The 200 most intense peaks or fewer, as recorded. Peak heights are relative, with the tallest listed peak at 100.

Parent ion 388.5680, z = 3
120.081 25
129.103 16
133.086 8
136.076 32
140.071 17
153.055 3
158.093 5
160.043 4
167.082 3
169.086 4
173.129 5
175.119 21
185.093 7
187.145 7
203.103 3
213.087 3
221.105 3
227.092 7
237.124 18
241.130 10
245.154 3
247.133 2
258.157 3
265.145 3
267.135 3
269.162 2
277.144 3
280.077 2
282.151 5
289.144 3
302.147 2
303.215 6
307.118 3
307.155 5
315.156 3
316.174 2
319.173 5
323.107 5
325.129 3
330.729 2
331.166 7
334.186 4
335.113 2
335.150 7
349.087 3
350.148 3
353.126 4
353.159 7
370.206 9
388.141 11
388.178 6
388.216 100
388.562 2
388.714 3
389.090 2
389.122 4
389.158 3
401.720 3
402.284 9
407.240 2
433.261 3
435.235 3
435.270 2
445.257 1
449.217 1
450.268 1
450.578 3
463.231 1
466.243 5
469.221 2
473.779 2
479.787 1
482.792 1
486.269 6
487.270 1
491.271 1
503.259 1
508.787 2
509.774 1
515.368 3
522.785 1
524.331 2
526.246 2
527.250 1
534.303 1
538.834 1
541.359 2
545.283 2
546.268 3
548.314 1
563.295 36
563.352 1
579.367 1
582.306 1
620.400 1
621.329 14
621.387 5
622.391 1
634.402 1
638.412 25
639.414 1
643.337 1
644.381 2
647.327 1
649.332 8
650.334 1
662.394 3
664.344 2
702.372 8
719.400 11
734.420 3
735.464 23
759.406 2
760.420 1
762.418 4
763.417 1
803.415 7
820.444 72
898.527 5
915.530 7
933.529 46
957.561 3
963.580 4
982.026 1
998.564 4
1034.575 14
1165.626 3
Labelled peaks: {"175.119": "y1", "303.215": "y2", "402.284": "y3", "515.368": "y4", "963.580": "y7", "538.834": "y8(2+)", "486.269": "b4", "649.332": "b5", "762.418": "b6", "158.093": "y1-NH3", "473.779": "y7-NH3(2+)", "173.129": "a2", "734.420": "a6", "136.076": "imm. Y", "487.270": "b4 M+1", "650.334": "b5 M+1", "763.417": "b6 M+1"}
Best candidate: SIREYLVKR
ID confidence: very high
Not ruled out: none found
Modified residues: none | Calculated monoisotopic mass: 1162.6822 Da | Mass error: -0.1 ppm | Explained intensity: 13% | Bond coverage: 7 of 8 | Species: Homo sapiens | Neutral mass: 1162.682 Da

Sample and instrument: Species sampled: Homo sapiens. The sample: material: lung tumor tissue; clinical group: non-small cell lung carcinoma; extract: MHC class I immunoprecipitation (W6/32), eluted peptides. The peptides were analyzed without enzymatic digestion. Instrument | orbitrap.